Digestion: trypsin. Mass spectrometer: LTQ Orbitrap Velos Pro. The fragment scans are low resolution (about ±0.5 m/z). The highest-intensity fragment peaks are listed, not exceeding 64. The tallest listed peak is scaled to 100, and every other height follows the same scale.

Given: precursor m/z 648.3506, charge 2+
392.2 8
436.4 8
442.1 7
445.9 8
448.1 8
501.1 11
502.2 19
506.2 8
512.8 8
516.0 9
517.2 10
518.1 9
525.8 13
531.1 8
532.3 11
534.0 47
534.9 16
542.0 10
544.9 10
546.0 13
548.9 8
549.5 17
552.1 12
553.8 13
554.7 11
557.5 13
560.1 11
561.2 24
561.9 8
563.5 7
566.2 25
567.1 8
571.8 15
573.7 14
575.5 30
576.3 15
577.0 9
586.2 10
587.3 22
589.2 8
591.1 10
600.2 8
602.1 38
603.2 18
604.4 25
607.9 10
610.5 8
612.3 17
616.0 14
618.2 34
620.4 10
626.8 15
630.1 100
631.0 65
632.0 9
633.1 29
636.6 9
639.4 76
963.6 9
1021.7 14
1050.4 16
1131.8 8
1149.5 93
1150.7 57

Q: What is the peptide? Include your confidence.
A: KPPLLNNADSVQ (98%)

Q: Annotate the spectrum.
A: 1149.5 [b11] | 639.4 [parent-H2O^2] | 1150.7 [b11+i] | 575.5 [b11^2] | 633.1 [y6] | 502.2 [y5-NH3] | 1050.4 [b10] | 501.1 [y5-H2O] | 532.3 [b5-NH3] | 963.6 [b9] | 448.1 [y4] | 436.4 [b4] | 1131.8 [b11-H2O] | 531.1 [b5-H2O]

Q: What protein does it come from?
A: Poly [ADP-ribose] polymerase 1 (Parp1, P11103), residues 747 to 758.

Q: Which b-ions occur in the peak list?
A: b4, b9, b10 and b11.